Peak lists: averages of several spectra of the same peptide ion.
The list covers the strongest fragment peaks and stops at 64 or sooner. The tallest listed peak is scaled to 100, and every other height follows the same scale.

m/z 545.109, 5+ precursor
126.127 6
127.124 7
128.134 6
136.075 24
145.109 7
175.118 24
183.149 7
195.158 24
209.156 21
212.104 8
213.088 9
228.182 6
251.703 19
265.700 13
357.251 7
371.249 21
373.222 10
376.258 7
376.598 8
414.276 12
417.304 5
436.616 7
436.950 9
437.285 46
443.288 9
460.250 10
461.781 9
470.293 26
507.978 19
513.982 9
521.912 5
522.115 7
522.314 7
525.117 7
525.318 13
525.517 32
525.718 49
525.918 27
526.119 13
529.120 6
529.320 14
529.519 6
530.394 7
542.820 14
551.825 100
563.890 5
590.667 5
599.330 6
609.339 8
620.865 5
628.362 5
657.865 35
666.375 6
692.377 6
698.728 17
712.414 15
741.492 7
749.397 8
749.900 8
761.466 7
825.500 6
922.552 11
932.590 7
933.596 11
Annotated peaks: [(175.12, "y1"), (373.22, "y3"), (460.25, "y4"), (470.29, "y8^2"), (551.83, "y9^2"), (609.34, "y10^2"), (657.87, "y11^2"), (417.30, "b1"), (209.16, "b1^2"), (530.39, "b2"), (265.70, "b2^2"), (741.49, "b4"), (371.25, "b4^2"), (563.89, "b6^2"), (376.26, "b6^3"), (414.28, "b7^3"), (599.33, "y5-17"), (712.41, "y6-17"), (825.50, "y7-17"), (922.55, "y8-17"), (461.78, "y8-17^2"), (542.82, "y9-18^2"), (692.38, "y12-98^2"), (749.40, "y13-98^2"), (761.47, "b10-98^2"), (525.52, "precursor-98^5"), (212.10, "internal-PN"), (213.09, "internal-PD"), (136.08, "Y immonium"), (145.11, "cleaved tag"), (376.60, "b6^3 iso1"), (525.72, "precursor-98^5 iso1"), (525.92, "precursor-98^5 iso2"), (526.12, "precursor-98^5 iso3"), (749.90, "y13-98^2 iso1")]
Possible peptides:
* [iTRAQ4plex]-K[iTRAQ4plex]LPNIK[iTRAQ4plex]NS[Phospho]PDYPILRSPTR 99%
Modifications: an iTRAQ 4-plex tag on the N-terminus, an iTRAQ 4-plex tag on K1, an iTRAQ 4-plex tag on K6 and phosphorylation on S8; Calculated mass: 2720.5104 Da; Explained intensity: 66%; Backbone bonds with an ion: 12 of 18

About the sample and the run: Taxonomy: Plasmodium falciparum. Peptide fragmentation: HCD.